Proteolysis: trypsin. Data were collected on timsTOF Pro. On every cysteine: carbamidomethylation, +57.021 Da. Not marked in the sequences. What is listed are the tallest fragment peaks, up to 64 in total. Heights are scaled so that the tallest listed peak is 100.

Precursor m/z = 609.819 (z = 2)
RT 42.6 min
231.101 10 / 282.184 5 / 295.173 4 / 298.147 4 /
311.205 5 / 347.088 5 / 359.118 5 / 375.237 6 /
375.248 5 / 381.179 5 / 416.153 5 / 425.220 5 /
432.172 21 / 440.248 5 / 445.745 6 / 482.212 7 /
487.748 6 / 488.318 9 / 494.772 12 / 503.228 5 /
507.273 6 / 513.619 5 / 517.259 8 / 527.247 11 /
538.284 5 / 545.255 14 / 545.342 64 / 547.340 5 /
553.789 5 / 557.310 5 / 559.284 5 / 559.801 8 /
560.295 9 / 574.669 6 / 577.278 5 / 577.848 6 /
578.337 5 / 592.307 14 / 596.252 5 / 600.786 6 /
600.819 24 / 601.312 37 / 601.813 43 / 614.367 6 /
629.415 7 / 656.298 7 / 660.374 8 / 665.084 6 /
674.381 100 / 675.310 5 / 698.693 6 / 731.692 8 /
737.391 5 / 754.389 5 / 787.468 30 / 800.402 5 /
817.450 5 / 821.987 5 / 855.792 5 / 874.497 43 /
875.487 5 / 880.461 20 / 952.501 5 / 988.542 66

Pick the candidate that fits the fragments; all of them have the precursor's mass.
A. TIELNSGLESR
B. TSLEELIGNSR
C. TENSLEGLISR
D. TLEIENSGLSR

Choose C, TENSLEGLISR. Ion matches (b and y): 0 for A, 0 for B, 11 for C and 1 for D.

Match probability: 99%
Matched peaks: 231.101 b(2), 375.237 y(3), 432.172 b(4), 488.318 y(4), 494.772 y(9)²⁺, 517.259 a(5), 527.247 b(5)-H2O, 545.255 b(5), 545.342 y(5), 600.819 prec-H2O²⁺, 601.312 prec-NH3²⁺, 601.813 prec-NH3²⁺ M+1, 656.298 b(6)-H2O, 674.381 y(6), 787.468 y(7), 874.497 y(8), 988.542 y(9)